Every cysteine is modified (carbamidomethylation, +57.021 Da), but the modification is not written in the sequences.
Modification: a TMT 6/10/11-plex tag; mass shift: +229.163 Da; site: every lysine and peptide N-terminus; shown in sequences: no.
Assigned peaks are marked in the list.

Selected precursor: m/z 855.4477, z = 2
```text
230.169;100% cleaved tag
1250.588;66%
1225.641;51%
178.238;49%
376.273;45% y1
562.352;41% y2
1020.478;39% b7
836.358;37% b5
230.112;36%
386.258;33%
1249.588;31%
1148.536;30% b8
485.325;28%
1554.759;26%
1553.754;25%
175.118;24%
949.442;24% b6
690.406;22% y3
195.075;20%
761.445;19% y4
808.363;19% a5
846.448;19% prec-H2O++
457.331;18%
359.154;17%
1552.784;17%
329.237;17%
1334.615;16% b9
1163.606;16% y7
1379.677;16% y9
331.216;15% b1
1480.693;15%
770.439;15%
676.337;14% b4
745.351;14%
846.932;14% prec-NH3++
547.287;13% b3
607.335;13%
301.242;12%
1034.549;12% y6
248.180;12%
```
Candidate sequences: {"TSEECIAQWK": 0.99}
Precursor error: -3.0 ppm
Explained intensity: 49%
Cleavages seen: 8 of 9
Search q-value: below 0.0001
Species: Felis catus

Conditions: The sample analysed here came from Felis catus. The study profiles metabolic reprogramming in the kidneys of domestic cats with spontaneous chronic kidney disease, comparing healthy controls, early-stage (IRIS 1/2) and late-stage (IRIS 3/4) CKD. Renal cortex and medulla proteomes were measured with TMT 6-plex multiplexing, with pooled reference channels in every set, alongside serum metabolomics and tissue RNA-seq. Experimental condition: material: kidney cortex. Proteins were subjected to digestion with trypsin. Recorded on Orbitrap Fusion Lumos.